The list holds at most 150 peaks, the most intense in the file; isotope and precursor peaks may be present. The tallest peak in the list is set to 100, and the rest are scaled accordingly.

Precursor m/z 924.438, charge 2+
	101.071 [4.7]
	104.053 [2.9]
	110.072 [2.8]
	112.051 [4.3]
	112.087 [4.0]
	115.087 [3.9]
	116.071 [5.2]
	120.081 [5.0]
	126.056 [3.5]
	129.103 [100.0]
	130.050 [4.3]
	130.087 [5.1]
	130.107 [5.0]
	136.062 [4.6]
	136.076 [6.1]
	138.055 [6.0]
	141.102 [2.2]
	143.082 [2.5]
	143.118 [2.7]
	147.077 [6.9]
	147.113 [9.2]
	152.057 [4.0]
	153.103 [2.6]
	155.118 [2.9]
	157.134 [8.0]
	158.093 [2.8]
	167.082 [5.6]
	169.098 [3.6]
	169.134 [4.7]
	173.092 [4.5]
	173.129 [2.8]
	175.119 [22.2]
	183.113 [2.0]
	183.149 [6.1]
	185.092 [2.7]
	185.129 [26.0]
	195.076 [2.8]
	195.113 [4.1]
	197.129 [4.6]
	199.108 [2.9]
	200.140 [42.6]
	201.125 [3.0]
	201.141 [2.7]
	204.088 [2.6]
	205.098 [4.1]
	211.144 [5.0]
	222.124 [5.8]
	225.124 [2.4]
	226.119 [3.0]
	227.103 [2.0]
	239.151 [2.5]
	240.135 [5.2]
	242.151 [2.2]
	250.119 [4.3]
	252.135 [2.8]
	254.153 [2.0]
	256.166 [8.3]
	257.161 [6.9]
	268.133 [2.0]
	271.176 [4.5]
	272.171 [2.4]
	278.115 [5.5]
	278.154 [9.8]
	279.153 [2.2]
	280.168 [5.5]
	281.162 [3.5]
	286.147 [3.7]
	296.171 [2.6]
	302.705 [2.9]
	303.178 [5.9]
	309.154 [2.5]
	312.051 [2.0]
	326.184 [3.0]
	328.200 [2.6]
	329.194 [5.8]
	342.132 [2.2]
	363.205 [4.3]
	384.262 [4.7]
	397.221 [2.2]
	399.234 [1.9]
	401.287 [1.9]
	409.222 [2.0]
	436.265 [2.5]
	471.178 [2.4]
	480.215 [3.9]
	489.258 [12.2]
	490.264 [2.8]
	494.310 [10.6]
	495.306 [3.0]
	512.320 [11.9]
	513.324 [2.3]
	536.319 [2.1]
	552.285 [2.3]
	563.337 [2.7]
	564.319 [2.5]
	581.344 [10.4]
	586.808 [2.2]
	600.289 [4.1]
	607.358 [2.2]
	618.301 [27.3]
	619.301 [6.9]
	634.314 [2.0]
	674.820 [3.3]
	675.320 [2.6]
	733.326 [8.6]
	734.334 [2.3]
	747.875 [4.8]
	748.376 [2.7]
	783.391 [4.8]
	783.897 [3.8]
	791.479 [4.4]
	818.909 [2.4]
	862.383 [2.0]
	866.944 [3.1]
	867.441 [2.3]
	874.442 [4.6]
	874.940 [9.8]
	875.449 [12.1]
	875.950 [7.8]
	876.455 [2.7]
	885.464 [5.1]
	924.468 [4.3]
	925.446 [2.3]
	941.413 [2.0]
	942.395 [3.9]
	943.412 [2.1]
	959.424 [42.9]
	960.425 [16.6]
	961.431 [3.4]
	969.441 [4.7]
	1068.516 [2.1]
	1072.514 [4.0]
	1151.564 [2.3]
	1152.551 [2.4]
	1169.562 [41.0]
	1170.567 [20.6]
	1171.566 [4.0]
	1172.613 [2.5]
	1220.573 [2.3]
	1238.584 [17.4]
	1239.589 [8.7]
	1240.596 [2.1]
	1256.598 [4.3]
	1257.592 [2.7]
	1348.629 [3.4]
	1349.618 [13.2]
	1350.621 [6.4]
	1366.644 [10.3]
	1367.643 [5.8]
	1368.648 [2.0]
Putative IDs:
- LAAKQS(ph)PLPEDEWQR [near certain, 99%]
Explained intensity: 54% | Bond coverage: 12 of 14 | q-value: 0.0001
Peak assignments: 101.071 (imm. Q); 112.087 (imm. R-NH3); 115.087 (int(AA-CO)); 143.082 (int(AA)); 157.134 (a2); 158.093 (y1-NH3); 175.119 (y1); 183.149 (int(PL-CO)); 185.129 (b2); 199.108 (int(PE-CO)); 200.140 (int(AK)); 201.141 (int(AK) M+1); 211.144 (int(PL)); 227.103 (int(PE)); 256.166 (b3); 257.161 (int(KQ)); 271.176 (int(AAK)); 303.178 (y2); 328.200 (int(AKQ)); 342.132 (int(PED)); 384.262 (b4); 399.234 (int(AAKQ)); 480.215 (y7 2+); 489.258 (y3); 490.264 (y3 M+1); 494.310 (b5-H2O); 512.320 (b5); 513.324 (b5 M+1); 581.344 (b6-H3PO4); 600.289 (y4-H2O); 618.301 (y4); 619.301 (y4 M+1); 733.326 (y5); 734.334 (y5 M+1); 747.875 (y12-H3PO4 2+); 748.376 (y12-H3PO4 2+ M+1); 783.391 (y13-H3PO4 2+); 783.897 (y13-H3PO4 2+ M+1); 791.479 (b8-H3PO4); 818.909 (y14-H3PO4 2+); 875.449 (precursor-H3PO4 2+); 875.950 (precursor-H3PO4 2+ M+1); 876.455 (precursor-H3PO4 2+ M+2); 941.413 (y7-H2O); 942.395 (y7-NH3); 959.424 (y7); 960.425 (y7 M+1); 961.431 (y7 M+2); 1072.514 (y8); 1169.562 (y9); 1170.567 (y9 M+1); 1171.566 (y9 M+2); 1238.584 (y10-H3PO4); 1239.589 (y10-H3PO4 M+1); 1240.596 (y10-H3PO4 M+2); 1366.644 (y11-H3PO4); 1367.643 (y11-H3PO4 M+1); 1368.648 (y11-H3PO4 M+2)

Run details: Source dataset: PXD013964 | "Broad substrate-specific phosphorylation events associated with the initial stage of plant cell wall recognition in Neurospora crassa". The specimen is from Neurospora crassa. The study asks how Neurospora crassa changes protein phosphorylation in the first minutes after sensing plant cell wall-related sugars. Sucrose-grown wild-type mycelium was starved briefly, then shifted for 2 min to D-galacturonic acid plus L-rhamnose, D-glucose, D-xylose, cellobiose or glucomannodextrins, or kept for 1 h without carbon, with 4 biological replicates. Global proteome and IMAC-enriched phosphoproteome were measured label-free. Conditions of this sample: strain: FGSC 2489; genotype: wild type; medium: Vogel's salts, pre-grown on 2% sucrose; treatment: D-galacturonic acid + L-rhamnose; dose: 1 mM each; time: 2 minute; extract: IMAC phosphopeptide enrichment. Proteolysis: trypsin. These spectra were measured on Q Exactive.